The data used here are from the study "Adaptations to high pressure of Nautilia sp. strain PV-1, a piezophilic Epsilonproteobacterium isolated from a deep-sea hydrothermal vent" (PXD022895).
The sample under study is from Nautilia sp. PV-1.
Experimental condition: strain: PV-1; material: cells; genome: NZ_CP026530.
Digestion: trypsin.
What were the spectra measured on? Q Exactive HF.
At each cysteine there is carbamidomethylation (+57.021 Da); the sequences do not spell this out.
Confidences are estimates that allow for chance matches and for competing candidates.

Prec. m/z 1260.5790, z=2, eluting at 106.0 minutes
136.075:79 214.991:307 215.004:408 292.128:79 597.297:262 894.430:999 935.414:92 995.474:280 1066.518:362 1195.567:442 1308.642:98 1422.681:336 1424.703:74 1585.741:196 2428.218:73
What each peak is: 136.075 imm. Y, 292.128 b2, 597.297 y5, 894.430 y8, 935.414 b8, 995.474 y9, 1066.518 y10, 1195.567 y11, 1308.642 y12, 1422.681 y13, 1585.741 y14
Best hit: YQEETGNLYNLEATPAEGTTYR
Probability: 0.90
Also possible: none in contention
Modified residues: none
Backbone bonds with an ion: 9 of 21
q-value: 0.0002
Protein match: Anaerobic ribonucleoside-triphosphate reductase (nrdD, B9L713)
Position in protein: 553-574
Precursor neutral mass: 2519.143 Da